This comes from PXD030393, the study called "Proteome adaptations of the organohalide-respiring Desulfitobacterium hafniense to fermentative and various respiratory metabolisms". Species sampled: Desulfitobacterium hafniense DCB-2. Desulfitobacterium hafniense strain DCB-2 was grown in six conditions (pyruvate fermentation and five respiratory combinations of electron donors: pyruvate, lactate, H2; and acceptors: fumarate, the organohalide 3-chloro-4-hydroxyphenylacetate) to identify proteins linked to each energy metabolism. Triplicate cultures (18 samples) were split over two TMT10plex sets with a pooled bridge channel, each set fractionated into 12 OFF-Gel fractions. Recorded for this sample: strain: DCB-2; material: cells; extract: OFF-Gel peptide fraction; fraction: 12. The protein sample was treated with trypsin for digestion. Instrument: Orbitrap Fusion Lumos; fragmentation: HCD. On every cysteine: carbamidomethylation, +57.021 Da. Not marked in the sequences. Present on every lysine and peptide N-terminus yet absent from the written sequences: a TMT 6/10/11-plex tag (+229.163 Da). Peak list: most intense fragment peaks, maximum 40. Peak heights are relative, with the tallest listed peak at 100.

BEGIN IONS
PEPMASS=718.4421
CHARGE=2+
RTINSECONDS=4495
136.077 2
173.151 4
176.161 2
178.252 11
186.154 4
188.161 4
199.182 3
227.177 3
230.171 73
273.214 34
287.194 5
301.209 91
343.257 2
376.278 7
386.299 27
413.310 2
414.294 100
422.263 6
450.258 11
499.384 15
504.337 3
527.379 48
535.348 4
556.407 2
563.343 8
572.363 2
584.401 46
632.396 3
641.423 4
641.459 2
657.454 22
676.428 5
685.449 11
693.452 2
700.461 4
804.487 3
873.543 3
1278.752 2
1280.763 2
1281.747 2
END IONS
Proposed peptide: GYLLQQQK [90%]
Elemental formula: C60[13C]8H112N14[15N]2O17
Theoretical neutral mass: 1434.8600 Da
Precursor mass error: +6.7 ppm
Matched intensity: 23%
Cleavages seen: 7 of 7
Measured neutral mass: 1434.870 Da
Order not fixed by the main ion series: none
Marked peaks:
mz,ion
136.077,Imm-Y
230.171,cleaved tag
287.194,b1
376.278,y1
422.263,a2
450.258,b2
504.337,y2
535.348,a3
563.343,b3
632.396,y3
676.428,b4
804.487,b5
873.543,y5